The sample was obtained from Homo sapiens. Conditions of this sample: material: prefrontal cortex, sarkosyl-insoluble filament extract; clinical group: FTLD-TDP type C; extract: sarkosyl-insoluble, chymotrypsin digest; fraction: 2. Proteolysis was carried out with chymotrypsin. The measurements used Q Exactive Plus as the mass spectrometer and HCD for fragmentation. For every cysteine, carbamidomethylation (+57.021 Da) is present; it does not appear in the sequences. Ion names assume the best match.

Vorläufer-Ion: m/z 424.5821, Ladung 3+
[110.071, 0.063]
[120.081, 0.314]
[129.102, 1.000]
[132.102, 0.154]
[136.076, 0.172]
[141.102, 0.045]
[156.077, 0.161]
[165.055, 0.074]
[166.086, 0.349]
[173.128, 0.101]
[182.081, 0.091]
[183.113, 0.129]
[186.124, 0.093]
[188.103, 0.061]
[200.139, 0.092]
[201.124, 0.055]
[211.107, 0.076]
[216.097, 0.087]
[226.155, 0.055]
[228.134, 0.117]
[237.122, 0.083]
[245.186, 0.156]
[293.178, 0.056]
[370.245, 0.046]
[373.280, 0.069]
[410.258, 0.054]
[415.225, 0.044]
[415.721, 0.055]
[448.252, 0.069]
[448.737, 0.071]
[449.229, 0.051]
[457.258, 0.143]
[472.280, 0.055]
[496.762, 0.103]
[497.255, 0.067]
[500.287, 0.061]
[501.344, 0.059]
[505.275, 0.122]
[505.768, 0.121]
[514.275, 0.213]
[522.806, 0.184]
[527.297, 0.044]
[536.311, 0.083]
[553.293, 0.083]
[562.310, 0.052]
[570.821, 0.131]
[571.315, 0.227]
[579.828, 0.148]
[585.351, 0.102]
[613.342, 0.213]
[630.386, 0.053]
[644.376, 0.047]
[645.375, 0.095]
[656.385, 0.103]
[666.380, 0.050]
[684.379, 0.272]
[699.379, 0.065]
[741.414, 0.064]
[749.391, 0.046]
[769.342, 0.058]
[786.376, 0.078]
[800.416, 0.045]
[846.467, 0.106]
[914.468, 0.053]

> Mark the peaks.
132.10 → y1 +L
245.19 → y2 +L
373.28 → y3 +K
501.34 → y5 +GA
630.39 → y6 +E
472.28 → y9++ +GKQ
522.81 → y10++ +T
579.83 → y11++ +N
228.13 → b2 +IN
514.28 → b10++
570.82 → b11++ +L
741.41 → y7-NH3
571.32 → y11-NH3++
211.11 → b2-NH3
505.28 → b10-H2O++
505.77 → b10-NH3++
562.31 → b11-NH3++
200.14 → a2
370.25 → internal GAKL

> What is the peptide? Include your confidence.
INTGKQEGAKLL (prob. 99%)

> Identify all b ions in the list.
b2, b10 and b11.

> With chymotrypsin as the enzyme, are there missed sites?
1, on the C-terminal side of L11.

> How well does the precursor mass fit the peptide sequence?
Calculated m/z 424.5821 implies an error of 0.0 ppm.